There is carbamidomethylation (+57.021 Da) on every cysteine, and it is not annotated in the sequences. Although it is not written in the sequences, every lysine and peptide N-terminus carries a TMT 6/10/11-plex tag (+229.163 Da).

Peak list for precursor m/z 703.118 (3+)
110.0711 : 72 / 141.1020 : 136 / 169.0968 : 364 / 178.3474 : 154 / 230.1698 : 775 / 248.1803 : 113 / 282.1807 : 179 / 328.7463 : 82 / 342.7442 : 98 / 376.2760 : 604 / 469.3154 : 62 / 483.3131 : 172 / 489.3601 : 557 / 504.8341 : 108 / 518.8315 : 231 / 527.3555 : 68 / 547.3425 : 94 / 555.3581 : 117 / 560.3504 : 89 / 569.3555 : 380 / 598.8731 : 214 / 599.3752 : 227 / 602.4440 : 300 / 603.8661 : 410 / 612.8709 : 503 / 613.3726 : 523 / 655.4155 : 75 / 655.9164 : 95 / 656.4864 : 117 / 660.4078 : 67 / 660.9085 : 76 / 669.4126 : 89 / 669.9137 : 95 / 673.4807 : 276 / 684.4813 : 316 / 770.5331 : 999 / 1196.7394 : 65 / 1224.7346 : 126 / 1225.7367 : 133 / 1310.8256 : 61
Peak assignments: 141.1020 internal PA-CO, 169.0968 internal PA, 230.1698 tag ion, 282.1807 internal IPA, 342.7442 b2 2+, 376.2760 y1, 483.3131 b5 2+, 489.3601 y2, 518.8315 b6 2+, 560.3504 b7-H2O 2+, 569.3555 b7 2+, 602.4440 y3, 603.8661 b8-H2O 2+, 612.8709 b8 2+, 613.3726 b8 2+ M+1, 656.4864 a2, 660.4078 b9-H2O 2+, 660.9085 b9-H2O 2+ M+1, 669.4126 b9 2+, 669.9137 b9 2+ M+1, 673.4807 y4, 684.4813 b2, 770.5331 y5, 1196.7394 a8, 1224.7346 b8, 1225.7367 b8 M+1
Proposed sequence: PKPPSATSIPAILK
P(correct): 99%
Elemental formula: C90[13C]12H174N19[15N]3O24
Matched intensity: 83%
Bonds covered: 10 of 13
Neutral mass: 2106.332 Da
Residues the ladder does not order: P1-K2, P3-S5

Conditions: Species in the dataset: Homo sapiens and Mus musculus. Sample details: material: patient-derived xenograft tumor; clinical group: ER-positive breast cancer; fraction: 05. Proteins were proteolysed with trypsin. Fragmentation: HCD; instrument: LTQ Orbitrap.